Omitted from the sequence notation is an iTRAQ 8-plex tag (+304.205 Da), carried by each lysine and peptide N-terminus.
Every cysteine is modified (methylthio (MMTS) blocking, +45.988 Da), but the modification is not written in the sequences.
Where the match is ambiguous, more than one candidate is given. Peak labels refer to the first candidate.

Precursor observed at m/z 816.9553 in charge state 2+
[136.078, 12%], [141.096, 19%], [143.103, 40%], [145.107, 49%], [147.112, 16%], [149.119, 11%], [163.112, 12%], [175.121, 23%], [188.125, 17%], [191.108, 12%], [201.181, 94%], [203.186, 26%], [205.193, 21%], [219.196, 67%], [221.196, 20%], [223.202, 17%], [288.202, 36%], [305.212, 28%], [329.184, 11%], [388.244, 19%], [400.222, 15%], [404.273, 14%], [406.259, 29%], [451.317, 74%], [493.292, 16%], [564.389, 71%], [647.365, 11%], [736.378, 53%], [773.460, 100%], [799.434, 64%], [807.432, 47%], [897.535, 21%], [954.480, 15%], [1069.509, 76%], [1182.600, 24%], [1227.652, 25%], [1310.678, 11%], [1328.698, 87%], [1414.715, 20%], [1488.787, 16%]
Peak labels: 451.317 [y1 +K]; 897.535 [y5]; 1227.652 [y9]; 406.259 [b1 +T]; 493.292 [b2 +S]; 736.378 [b5 +AGD]; 954.480 [b7 +AF]; 1069.509 [b8 +D]; 1182.600 [b9 +I]; 305.212 [tag ion]
What it could be:
  TSAGDAFDIK, 0.99
Chemical formula: C58[13C]14H117N17[15N]2O23
Calculated monoisotopic mass: 1631.8980 Da
Intensity explained: 27%
Backbone bonds with an ion: 6 of 9
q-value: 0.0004
Protein match: Methylthioribose-1-phosphate isomerase (Lalb_Chr11g0074191, A0A6A5P4M4)
Location: 359-368
Neutral mass: 1631.896 Da
Order not shown by the fragments: A3-D5, A6-F7

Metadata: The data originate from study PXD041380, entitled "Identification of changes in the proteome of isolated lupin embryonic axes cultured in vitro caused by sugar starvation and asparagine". The study's record names Lupinus albus and Lupinus mutabilis. The sample: material: embryonic axes; time: 96 h in vitro culture; medium: Heller medium. The peptides come from proteins digested with trypsin. Instrument for these spectra: Q Exactive.